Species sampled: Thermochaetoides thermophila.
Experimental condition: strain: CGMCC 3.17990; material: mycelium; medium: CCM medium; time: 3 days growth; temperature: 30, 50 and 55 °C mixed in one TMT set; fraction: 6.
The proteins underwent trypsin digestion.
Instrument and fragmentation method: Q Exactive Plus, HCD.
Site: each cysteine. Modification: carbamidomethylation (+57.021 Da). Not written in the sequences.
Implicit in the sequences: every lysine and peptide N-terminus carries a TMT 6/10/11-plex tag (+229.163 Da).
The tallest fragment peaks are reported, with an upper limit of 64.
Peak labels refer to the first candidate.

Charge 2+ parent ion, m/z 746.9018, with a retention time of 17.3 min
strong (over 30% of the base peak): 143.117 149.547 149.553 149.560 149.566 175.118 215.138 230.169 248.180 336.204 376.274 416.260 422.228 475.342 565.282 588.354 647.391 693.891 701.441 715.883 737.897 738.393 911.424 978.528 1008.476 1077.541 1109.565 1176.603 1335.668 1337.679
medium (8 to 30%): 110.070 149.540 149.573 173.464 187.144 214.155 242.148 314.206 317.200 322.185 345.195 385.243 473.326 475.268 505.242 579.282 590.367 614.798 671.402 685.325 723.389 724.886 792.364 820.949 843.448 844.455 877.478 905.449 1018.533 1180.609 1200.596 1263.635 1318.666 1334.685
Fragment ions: 175.12 (y1), 230.17 (intact tag), 242.15 (int(VAA)), 317.20 (b1), 385.24 (int(GTLI)), 416.26 (y4), 475.27 (b3), 588.35 (b4), 701.44 (b5), 737.90 (precursor-H2O^2), 738.39 (precursor-NH3^2), 792.36 (y7), 905.45 (y8), 1018.53 (y9), 1077.54 (b8), 1176.60 (b9)
Putative IDs: {"SGTLICTDVAAR": "99%"}
Chemical formula: C59[13C]4H110N17[15N]O21S
Mass error: -1.9 ppm
Matched intensity: 30%
Backbone bonds with an ion: 7 of 11
Organism: Chaetomium thermophilum